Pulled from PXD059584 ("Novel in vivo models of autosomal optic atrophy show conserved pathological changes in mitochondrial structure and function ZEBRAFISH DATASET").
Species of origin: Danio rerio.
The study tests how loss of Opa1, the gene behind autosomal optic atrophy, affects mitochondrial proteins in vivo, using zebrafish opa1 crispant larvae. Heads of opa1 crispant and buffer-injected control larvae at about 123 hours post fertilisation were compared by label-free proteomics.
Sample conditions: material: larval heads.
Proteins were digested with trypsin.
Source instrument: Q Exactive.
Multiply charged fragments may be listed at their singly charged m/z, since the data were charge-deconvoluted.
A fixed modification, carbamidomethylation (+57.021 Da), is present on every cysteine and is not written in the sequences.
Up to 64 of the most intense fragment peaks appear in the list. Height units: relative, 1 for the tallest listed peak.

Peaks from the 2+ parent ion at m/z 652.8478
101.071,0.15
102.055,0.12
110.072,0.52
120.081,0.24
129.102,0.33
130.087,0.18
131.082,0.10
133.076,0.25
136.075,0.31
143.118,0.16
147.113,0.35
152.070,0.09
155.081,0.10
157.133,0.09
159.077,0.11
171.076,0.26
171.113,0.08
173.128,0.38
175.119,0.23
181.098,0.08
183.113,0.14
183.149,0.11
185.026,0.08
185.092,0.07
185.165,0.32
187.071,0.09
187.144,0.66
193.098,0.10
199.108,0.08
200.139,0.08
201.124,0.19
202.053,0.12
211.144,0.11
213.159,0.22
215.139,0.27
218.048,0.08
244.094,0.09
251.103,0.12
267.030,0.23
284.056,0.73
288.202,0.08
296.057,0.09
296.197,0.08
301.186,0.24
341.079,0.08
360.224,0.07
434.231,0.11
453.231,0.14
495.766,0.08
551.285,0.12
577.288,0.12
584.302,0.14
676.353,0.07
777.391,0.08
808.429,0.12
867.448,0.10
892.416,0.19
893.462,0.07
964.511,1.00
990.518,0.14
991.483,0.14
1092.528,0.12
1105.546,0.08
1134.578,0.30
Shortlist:
1. VLTVDTMNANVK - 0.99
Elemental formula: C55H97N15O19S; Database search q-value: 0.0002; Neutral mass: 1303.681 Da; Order not fixed by the main ion series: V1-L2, T6-A9, N10-V11
Annotated peaks:
129.102 y1-H2O
130.087 y1-NH3
147.113 y1
185.165 a2
213.159 b2
296.197 b3-H2O
360.224 y3
777.391 y7
892.416 y8
991.483 y9
1092.528 y10